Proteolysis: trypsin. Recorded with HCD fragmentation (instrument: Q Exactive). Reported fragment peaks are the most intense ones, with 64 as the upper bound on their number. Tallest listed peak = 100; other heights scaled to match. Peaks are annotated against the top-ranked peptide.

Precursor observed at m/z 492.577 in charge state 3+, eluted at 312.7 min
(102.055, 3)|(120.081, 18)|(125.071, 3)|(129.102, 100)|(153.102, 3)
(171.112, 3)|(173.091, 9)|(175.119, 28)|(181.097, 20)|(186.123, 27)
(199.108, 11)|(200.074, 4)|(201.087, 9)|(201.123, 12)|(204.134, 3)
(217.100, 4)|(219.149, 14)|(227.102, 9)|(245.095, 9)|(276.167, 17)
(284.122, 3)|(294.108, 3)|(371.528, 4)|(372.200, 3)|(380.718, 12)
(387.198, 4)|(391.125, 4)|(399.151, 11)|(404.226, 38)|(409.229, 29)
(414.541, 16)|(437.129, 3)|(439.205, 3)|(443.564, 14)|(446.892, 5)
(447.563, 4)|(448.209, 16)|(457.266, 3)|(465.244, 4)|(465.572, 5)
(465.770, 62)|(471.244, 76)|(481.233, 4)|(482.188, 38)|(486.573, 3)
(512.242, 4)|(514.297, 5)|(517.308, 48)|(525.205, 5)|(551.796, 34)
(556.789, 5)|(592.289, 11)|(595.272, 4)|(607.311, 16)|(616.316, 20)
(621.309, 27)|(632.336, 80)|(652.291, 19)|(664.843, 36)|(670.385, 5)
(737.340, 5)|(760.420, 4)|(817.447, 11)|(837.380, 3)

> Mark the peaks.
175.119 y1 +R
276.167 y2 +T
404.226 y3 +Q
517.308 y4 +I
632.336 y5 +D
380.718 y6(2+) +K
817.447 y7 +G
409.229 y7(2+)
465.770 y8(2+) +L
551.796 y10(2+) +GD
616.316 y11(2+) +E
664.843 y12(2+) +P
443.564 y12(3+)
245.095 b2 +M(+15.99)P
387.198 y3-NH3
607.311 y11-H2O(2+)
181.097 b2-CH4SO
482.188 b5-CH4SO
595.272 b6-CH4SO
652.291 b7-CH4SO
217.100 a2
471.244 p-CH4SO(3+)
486.573 p-H2O(3+)
171.112 internal LG
186.123 internal GK
199.108 internal PE-CO
227.102 internal PE
284.122 internal PEG
399.151 internal PEGD
102.055 imm(E)

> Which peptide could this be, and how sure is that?
M(+15.99)PEGDLGKDIQTR, probability 99%